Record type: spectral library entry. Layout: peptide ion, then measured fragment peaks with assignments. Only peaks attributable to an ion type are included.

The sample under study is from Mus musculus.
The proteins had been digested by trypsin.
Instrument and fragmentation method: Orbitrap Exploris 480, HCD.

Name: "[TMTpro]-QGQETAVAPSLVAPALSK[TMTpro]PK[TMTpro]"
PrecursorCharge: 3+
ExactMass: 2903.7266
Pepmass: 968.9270
ms2:
- {mz: 141.103, height: 9, ion: "internal AP-CO"}
- {mz: 167.083, height: 13, ion: "internal PS-H2O"}
- {mz: 169.099, height: 9, ion: "internal AP"}
- {mz: 185.094, height: 13, ion: "internal PS"}
- {mz: 201.125, height: 6, ion: "internal SL"}
- {mz: 238.121, height: 8, ion: "internal APS-H2O"}
- {mz: 256.132, height: 6, ion: "internal APS"}
- {mz: 280.168, height: 18, ion: "internal PSL-H2O"}
- {mz: 298.179, height: 14, ion: "internal PSL"}
- {mz: 305.217, height: 47, ion: "tag ion"}
- {mz: 397.248, height: 11, ion: "internal PSLV"}
- {mz: 433.277, height: 18, ion: "b1"}
- {mz: 451.324, height: 44, ion: "y1"}
- {mz: 468.285, height: 8, ion: "internal PSLVA"}
- {mz: 530.369, height: 6, ion: "y2-H2O"}
- {mz: 548.378, height: 89, ion: "y2"}
- {mz: 618.358, height: 18, ion: "b3"}
- {mz: 674.950, height: 50, ion: "y7²⁺"}
- {mz: 710.470, height: 13, ion: "y8²⁺"}
- {mz: 747.402, height: 23, ion: "b4"}
- {mz: 801.522, height: 18, ion: "internal PALSK[TMTpro]"}
- {mz: 848.452, height: 20, ion: "b5"}
- {mz: 891.500, height: 7, ion: "a6"}
- {mz: 901.478, height: 10, ion: "b6-H2O"}
- {mz: 919.491, height: 60, ion: "b6"}
- {mz: 980.682, height: 11, ion: "y3"}
- {mz: 990.561, height: 9, ion: "a7"}
- {mz: 1018.558, height: 83, ion: "b7"}
- {mz: 1067.717, height: 21, ion: "y4"}
- {mz: 1089.595, height: 100, ion: "b8"}
- {mz: 1180.802, height: 10, ion: "y5"}
- {mz: 1251.843, height: 6, ion: "y6"}
- {mz: 1348.893, height: 56, ion: "y7"}
- {mz: 1419.932, height: 22, ion: "y8"}
- {mz: 1485.835, height: 8, ion: "b12"}
- {mz: 1519.012, height: 6, ion: "y9"}
- {mz: 1556.874, height: 10, ion: "b13"}
- {mz: 1816.186, height: 7, ion: "y12"}
Assignment confidence: 0.99

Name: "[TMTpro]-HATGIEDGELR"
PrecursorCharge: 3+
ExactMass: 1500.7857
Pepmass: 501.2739
ms2:
- {mz: 141.067, height: 2, ion: "internal TG-H2O"}
- {mz: 143.119, height: 19, ion: "internal GI-CO"}
- {mz: 145.098, height: 3, ion: "internal AT-CO"}
- {mz: 155.083, height: 3, ion: "internal AT-H2O"}
- {mz: 158.094, height: 10, ion: "y1-NH3"}
- {mz: 159.078, height: 3, ion: "internal TG"}
- {mz: 169.062, height: 2, ion: "internal GE-H2O"}
- {mz: 171.114, height: 4, ion: "internal GI"}
- {mz: 173.094, height: 4, ion: "internal AT"}
- {mz: 175.121, height: 41, ion: "y1"}
- {mz: 187.073, height: 8, ion: "internal GE"}
- {mz: 212.105, height: 6, ion: "internal ATG-H2O"}
- {mz: 215.141, height: 3, ion: "internal IE-CO"}
- {mz: 221.642, height: 100, ion: "b1²⁺"}
- {mz: 227.068, height: 3, ion: "internal ED-H2O"}
- {mz: 230.116, height: 5, ion: "internal ATG"}
- {mz: 243.136, height: 3, ion: "internal IE"}
- {mz: 245.079, height: 2, ion: "internal ED"}
- {mz: 254.153, height: 3, ion: "internal TGI-H2O"}
- {mz: 257.161, height: 17, ion: "b2²⁺"}
- {mz: 271.179, height: 18, ion: "y2-NH3"}
- {mz: 272.163, height: 2, ion: "internal TGI"}
- {mz: 284.091, height: 2, ion: "internal EDG-H2O"}
- {mz: 288.206, height: 48, ion: "y2"}
- {mz: 298.680, height: 23, ion: "b3-H2O²⁺"}
- {mz: 302.101, height: 8, ion: "internal EDG"}
- {mz: 305.217, height: 18, ion: "tag ion"}
- {mz: 307.685, height: 26, ion: "b3²⁺"}
- {mz: 327.191, height: 40, ion: "b4-H2O²⁺"}
- {mz: 336.197, height: 51, ion: "b4²⁺"}
- {mz: 383.735, height: 2, ion: "b5-H2O²⁺"}
- {mz: 392.738, height: 2, ion: "b5²⁺"}
- {mz: 399.239, height: 2, ion: "y3-H2O"}
- {mz: 414.282, height: 28, ion: "a1"}
- {mz: 417.250, height: 2, ion: "y3"}
- {mz: 431.145, height: 4, ion: "internal EDGE"}
- {mz: 442.277, height: 98, ion: "b1"}
- {mz: 456.261, height: 2, ion: "y4-H2O"}
- {mz: 457.244, height: 3, ion: "y4-NH3"}
- {mz: 474.271, height: 73, ion: "y4"}
- {mz: 485.320, height: 4, ion: "a2"}
- {mz: 505.771, height: 2, ion: "b7-H2O²⁺"}
- {mz: 513.315, height: 21, ion: "b2"}
- {mz: 543.287, height: 2, ion: "b8²⁺"}
- {mz: 572.272, height: 2, ion: "y5-NH3"}
- {mz: 589.299, height: 50, ion: "y5"}
- {mz: 596.352, height: 2, ion: "b3-H2O"}
- {mz: 614.364, height: 9, ion: "b3"}
- {mz: 653.375, height: 6, ion: "b4-H2O"}
- {mz: 671.385, height: 26, ion: "b4"}
- {mz: 700.332, height: 17, ion: "y6-H2O"}
- {mz: 718.343, height: 79, ion: "y6"}
- {mz: 784.473, height: 3, ion: "b5"}
- {mz: 831.428, height: 14, ion: "y7"}
- {mz: 870.440, height: 4, ion: "y8-H2O"}
- {mz: 871.424, height: 2, ion: "y8-NH3"}
- {mz: 888.450, height: 51, ion: "y8"}
- {mz: 971.490, height: 4, ion: "y9-H2O"}
- {mz: 989.499, height: 21, ion: "y9"}
- {mz: 1042.529, height: 6, ion: "y10-H2O"}
- {mz: 1060.535, height: 10, ion: "y10"}
Assignment confidence: 0.99

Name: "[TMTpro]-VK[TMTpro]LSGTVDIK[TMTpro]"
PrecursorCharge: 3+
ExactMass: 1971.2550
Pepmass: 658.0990
ms2:
- {mz: 305.217, height: 49, ion: "tag ion"}
- {mz: 376.292, height: 9, ion: "a1"}
- {mz: 404.286, height: 25, ion: "b1"}
- {mz: 410.290, height: 5, ion: "b2-NH3²⁺"}
- {mz: 451.324, height: 100, ion: "y1"}
- {mz: 475.344, height: 10, ion: "b3²⁺"}
- {mz: 518.858, height: 12, ion: "b4²⁺"}
- {mz: 546.401, height: 8, ion: "y2-H2O"}
- {mz: 564.409, height: 55, ion: "y2"}
- {mz: 597.895, height: 18, ion: "b6²⁺"}
- {mz: 647.429, height: 7, ion: "b7²⁺"}
- {mz: 679.436, height: 28, ion: "y3"}
- {mz: 704.943, height: 56, ion: "b8²⁺"}
- {mz: 761.493, height: 6, ion: "b9²⁺"}
- {mz: 761.990, height: 9, ion: "b9²⁺ iso1"}
- {mz: 778.508, height: 8, ion: "y4"}
- {mz: 785.006, height: 10, ion: "y9²⁺"}
- {mz: 836.596, height: 5, ion: "b2"}
- {mz: 936.575, height: 14, ion: "y6"}
- {mz: 1005.602, height: 6, ion: "y7-H2O"}
- {mz: 1023.613, height: 17, ion: "y7"}
- {mz: 1136.700, height: 16, ion: "y8"}
- {mz: 1137.706, height: 16, ion: "y8 iso1"}
- {mz: 1408.878, height: 13, ion: "b8"}
- {mz: 1409.880, height: 14, ion: "b8 iso1"}
Assignment confidence: 0.99

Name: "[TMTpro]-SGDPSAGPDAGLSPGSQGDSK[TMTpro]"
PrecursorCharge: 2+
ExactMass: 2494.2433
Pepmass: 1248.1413
ms2:
- {mz: 392.250, height: 9, ion: "b1"}
- {mz: 449.273, height: 5, ion: "b2"}
- {mz: 451.325, height: 16, ion: "y1"}
- {mz: 538.357, height: 34, ion: "y2"}
- {mz: 542.225, height: 5, ion: "internal PGSQGD"}
- {mz: 564.300, height: 100, ion: "b3"}
- {mz: 710.407, height: 14, ion: "y4"}
- {mz: 748.387, height: 8, ion: "b5"}
- {mz: 819.425, height: 12, ion: "b6"}
- {mz: 876.447, height: 6, ion: "b7"}
- {mz: 877.450, height: 7, ion: "b7 iso1"}
- {mz: 982.520, height: 8, ion: "y7"}
- {mz: 1079.576, height: 30, ion: "y8"}
- {mz: 1088.529, height: 11, ion: "b9"}
- {mz: 1089.533, height: 14, ion: "b9 iso1"}
- {mz: 1166.607, height: 13, ion: "y9"}
- {mz: 1216.583, height: 6, ion: "b11"}
Assignment confidence: 0.99